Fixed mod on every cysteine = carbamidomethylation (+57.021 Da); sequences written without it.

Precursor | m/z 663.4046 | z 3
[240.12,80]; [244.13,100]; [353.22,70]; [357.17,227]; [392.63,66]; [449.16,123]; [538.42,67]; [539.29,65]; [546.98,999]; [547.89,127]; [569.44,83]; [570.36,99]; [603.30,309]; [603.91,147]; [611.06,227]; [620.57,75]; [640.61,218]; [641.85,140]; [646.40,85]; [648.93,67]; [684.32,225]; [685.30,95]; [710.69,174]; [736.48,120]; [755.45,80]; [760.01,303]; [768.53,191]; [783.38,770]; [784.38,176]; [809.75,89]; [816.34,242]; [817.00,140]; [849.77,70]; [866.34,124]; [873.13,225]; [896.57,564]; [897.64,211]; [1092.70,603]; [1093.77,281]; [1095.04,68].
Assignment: VTIAQGGGVLPNIQAVLLPK, 0.90
Intensity explained: 78%
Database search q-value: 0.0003
From protein: Histone H2A (A0A8I3NEW3)
Taxon: Canis lupus
Neutral mass: 1987.192 Da
Ion assignments: 244.13 [y2]; 357.17 [y3]; 449.16 [b10++]; 546.98 [y10++]; 569.44 [y5]; 570.36 [b6]; 603.30 [y11++]; 611.06 [b13++]; 684.32 [b8]; 685.30 [b8 iso1]; 710.69 [b15++]; 755.45 [a9]; 760.01 [b16++]; 768.53 [y7]; 783.38 [b9]; 784.38 [b9 iso1]; 816.34 [b17++]; 873.13 [b18++]; 896.57 [b10]; 897.64 [b10 iso1]; 1092.70 [y10]; 1093.77 [y10 iso1]

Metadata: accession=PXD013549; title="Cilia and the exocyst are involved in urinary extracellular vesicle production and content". Organism(s): Canis lupus familiaris. Peptides were generated by digestion with trypsin. The measurements were made on LTQ Orbitrap Elite. Fragment m/z values are accurate only to about 0.5.